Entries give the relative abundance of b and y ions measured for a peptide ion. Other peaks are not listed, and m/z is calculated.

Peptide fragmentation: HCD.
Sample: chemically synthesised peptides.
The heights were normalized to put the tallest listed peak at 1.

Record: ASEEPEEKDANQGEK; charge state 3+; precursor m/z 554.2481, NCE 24
147.113 = 0.02 y1
159.076 = 0.27 b2
288.119 = 0.04 b3
333.177 = 0.01 y3
417.162 = 0.10 b4
445.222 = 0.02 y8++
509.744 = 0.05 y9++
575.278 = 0.03 y5
622.791 = 1.00 y11++
646.315 = 0.02 y6
687.313 = 0.34 y12++
751.834 = 0.89 y13++
761.342 = 0.04 y7
795.350 = 0.52 y14++
1018.480 = 0.02 y9
1244.575 = 0.01 y11

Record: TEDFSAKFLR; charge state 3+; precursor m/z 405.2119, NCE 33
175.119 = 0.33 y1
218.139 = 0.02 y3++
231.098 = 0.19 b2
282.187 = 0.11 y4++
288.203 = 0.20 y2
317.705 = 0.12 y5++
346.124 = 0.07 b3
361.221 = 0.64 y6++
434.756 = 0.75 y7++
435.271 = 1.00 y3
492.269 = 0.91 y8++
556.790 = 0.43 y9++
563.366 = 0.57 y4
634.404 = 0.56 y5
721.436 = 0.91 y6
868.504 = 0.13 y7
983.531 = 0.03 y8

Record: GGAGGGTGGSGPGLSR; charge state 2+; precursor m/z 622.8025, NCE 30
175.119 = 0.11 y1
186.087 = 0.12 b3
243.109 = 0.12 b4
262.151 = 0.29 y2
300.130 = 0.13 b5
357.152 = 0.07 b6
432.257 = 0.05 y4
444.730 = 0.05 y10++
458.199 = 0.09 b7
473.241 = 0.05 y11++
501.752 = 0.09 y12++
529.309 = 0.20 y5
530.263 = 0.16 y13++
565.781 = 0.10 y14++
586.331 = 0.33 y6
594.292 = 0.05 y15++
673.363 = 0.26 y7
730.384 = 0.36 y8
787.406 = 1.00 y9
888.453 = 0.38 y10
945.475 = 0.37 y11
983.454 = 0.04 b14
1002.496 = 0.29 y12
1059.518 = 0.15 y13

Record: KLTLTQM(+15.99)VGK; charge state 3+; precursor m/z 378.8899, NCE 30
147.113 = 0.50 y1
152.105 = 0.03 y3++
204.134 = 1.00 y2
242.186 = 0.24 b2
289.652 = 0.09 y5++
303.203 = 0.47 y3
343.234 = 0.45 b3
450.238 = 0.46 y4
456.318 = 0.50 b4
557.366 = 0.08 b5
578.297 = 0.26 y5
679.344 = 0.09 y6
685.424 = 0.08 b6

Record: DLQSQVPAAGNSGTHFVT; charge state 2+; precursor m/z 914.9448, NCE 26
229.118 = 0.08 b2
357.177 = 0.17 b3
444.209 = 0.09 b4
503.261 = 0.01 y4
572.267 = 0.19 b5
579.781 = 0.04 y12++
661.330 = 0.02 y6
671.336 = 0.42 b6
748.362 = 0.03 y7
800.889 = 0.02 y16++
805.882 = 0.01 b16++
862.405 = 0.01 y8
910.463 = 0.03 b9
919.427 = 0.10 y9
990.464 = 0.07 y10
1061.501 = 0.02 y11
1158.554 = 1.00 y12
1257.622 = 0.11 y13
1385.681 = 0.01 y14
1472.713 = 0.03 y15

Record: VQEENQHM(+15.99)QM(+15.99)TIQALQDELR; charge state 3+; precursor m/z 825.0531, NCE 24
175.119 = 0.11 y1
228.134 = 0.59 b2
288.203 = 0.10 y2
357.177 = 0.16 b3
417.246 = 0.15 y3
486.219 = 0.08 b4
486.759 = 0.04 y8++
532.273 = 0.14 y4
543.301 = 0.03 y9++
570.741 = 0.04 b9++
644.258 = 0.10 b10++
660.331 = 0.37 y5
694.782 = 0.32 b11++
728.321 = 0.08 b6
751.324 = 0.19 b12++
773.415 = 0.52 y6
815.353 = 0.26 b13++
844.452 = 0.68 y7
850.872 = 0.27 b14++
873.419 = 0.12 y14++
907.414 = 0.06 b15++
972.511 = 1.00 y8
994.470 = 0.10 y16++
1058.991 = 0.22 y17++
1085.595 = 0.14 y9
1123.512 = 0.73 y18++
1186.643 = 0.15 y10

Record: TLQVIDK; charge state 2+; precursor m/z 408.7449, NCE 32
147.113 = 0.66 y1
215.139 = 0.52 b2
262.140 = 0.79 y2
301.679 = 0.03 y5++
343.198 = 0.12 b3
358.221 = 0.09 y6++
375.224 = 0.75 y3
442.266 = 0.03 b4
474.292 = 0.52 y4
602.351 = 1.00 y5
715.435 = 0.22 y6

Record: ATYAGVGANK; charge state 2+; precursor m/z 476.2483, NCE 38
147.113 = 0.18 y1
173.092 = 0.31 b2
261.156 = 0.70 y2
332.193 = 0.22 y3
336.155 = 0.07 b3
389.214 = 0.89 y4
407.193 = 0.01 b4
488.283 = 0.22 y5
545.304 = 1.00 y6
616.341 = 0.97 y7
779.405 = 0.28 y8
880.452 = 0.02 y9

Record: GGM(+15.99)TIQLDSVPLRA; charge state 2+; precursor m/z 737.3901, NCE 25
246.156 = 0.05 y2
262.086 = 0.10 b3
359.240 = 0.02 y3
363.133 = 0.14 b4
456.293 = 1.00 y4
476.217 = 0.18 b5
499.785 = 0.01 y9++
555.361 = 0.09 y5
604.276 = 0.07 b6
642.393 = 0.15 y6
680.369 = 0.03 y12++
692.866 = 0.05 b13++
717.360 = 0.09 b7
757.420 = 0.33 y7
832.387 = 0.04 b8
870.504 = 0.30 y8
919.419 = 0.03 b9
998.563 = 0.80 y9
1018.487 = 0.11 b10
1111.647 = 0.14 y10
1212.695 = 0.11 y11

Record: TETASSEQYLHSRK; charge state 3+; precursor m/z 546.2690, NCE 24
147.113 = 0.01 y1
231.098 = 0.35 b2
332.145 = 0.05 b3
390.246 = 0.01 y3
403.182 = 0.01 b4
530.780 = 0.01 y8++
574.296 = 0.06 y9++
617.812 = 0.16 y10++
653.331 = 0.19 y11++
703.855 = 1.00 y12++
768.376 = 0.06 y13++

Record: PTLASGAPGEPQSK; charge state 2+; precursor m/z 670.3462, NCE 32
147.113 = 0.04 y1
199.108 = 0.36 b2
234.145 = 0.07 y2
312.192 = 0.25 b3
362.203 = 0.01 y3
371.690 = 0.04 y7++
383.229 = 0.16 b4
459.256 = 0.71 y4
470.261 = 0.06 b5
514.754 = 0.03 y11++
527.282 = 0.05 b6
588.299 = 0.02 y5
598.320 = 0.12 b7
645.320 = 0.05 y6
742.373 = 1.00 y7
813.410 = 0.10 y8
870.432 = 0.25 y9
881.436 = 0.07 b10
957.464 = 0.45 y10
1028.501 = 0.35 y11
1141.585 = 0.16 y12
1242.632 = 0.06 y13